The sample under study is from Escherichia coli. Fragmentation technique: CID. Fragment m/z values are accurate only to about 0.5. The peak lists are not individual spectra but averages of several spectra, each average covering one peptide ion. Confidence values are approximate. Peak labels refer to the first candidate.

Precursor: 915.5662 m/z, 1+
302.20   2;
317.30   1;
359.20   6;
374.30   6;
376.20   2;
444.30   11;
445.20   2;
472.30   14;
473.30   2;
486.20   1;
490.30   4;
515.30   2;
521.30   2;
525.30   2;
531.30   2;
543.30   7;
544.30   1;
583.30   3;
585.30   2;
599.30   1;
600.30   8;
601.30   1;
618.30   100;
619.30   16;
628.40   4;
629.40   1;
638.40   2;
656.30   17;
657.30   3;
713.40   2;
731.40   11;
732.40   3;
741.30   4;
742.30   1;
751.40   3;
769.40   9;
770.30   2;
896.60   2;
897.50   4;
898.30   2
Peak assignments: 521.30 y5 | 618.30 y6 | 731.40 y7 | 656.30 b7 | 769.40 b8 | 638.40 b7-H2O | 751.40 b8-H2O | 897.50 parent-H2O | 619.30 y6 isotope | 657.30 b7 isotope | 732.40 y7 isotope | 770.30 b8 isotope
First choice: ALIPFGGIK (prob. 99%)
Modified residues: none
Chemical formula: C45H74N10O10
Explained intensity: 64%
Bonds covered: 5 of 8
Protein match: Formate acetyltransferase 1 (pflB, P09373)
Location: 109-117
Residues whose order the peaks leave open: A1-L2, F5-G7